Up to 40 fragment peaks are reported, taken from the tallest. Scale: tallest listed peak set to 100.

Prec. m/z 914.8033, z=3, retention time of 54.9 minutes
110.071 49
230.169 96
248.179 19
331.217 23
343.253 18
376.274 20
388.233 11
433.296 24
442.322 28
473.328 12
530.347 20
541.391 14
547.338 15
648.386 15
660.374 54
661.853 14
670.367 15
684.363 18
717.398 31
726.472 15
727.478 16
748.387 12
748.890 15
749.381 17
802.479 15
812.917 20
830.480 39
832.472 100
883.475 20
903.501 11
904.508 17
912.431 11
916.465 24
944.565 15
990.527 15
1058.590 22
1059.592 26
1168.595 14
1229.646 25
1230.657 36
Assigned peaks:
  110.071 H immonium
  230.169 whole tag
  331.217 b1
  376.274 y1
  433.296 y2
  547.338 y3
  648.386 y4
  660.374 b4
  717.398 b5
  748.387 b12++
  748.890 b12++ isotope
  830.480 b6
  832.472 y6
  903.501 y7
  1058.590 b8
  1059.592 b8 isotope
  1229.646 b10
  1230.657 b10 isotope
Rank 1: (tmt)-TLTDGLLDGNHEQESAPSTNGK(tmt)
Posterior probability: 99%
Alternative assignments: none close
PTMs: a TMT 6/10/11-plex tag on the N-terminus and a TMT 6/10/11-plex tag on K22; Chemical formula: C109[13C]8H190N30[15N]2O43; Monoisotopic mass: 2741.3874 Da; Backbone bonds with an ion: 13 of 21; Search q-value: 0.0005; Organism: Mus musculus; Neutral mass: 2741.388 Da

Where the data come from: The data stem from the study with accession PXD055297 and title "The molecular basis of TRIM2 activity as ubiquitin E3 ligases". The study's record names Homo sapiens and Mus musculus. Proteins were proteolysed with trypsin. Ions fragmented via HCD.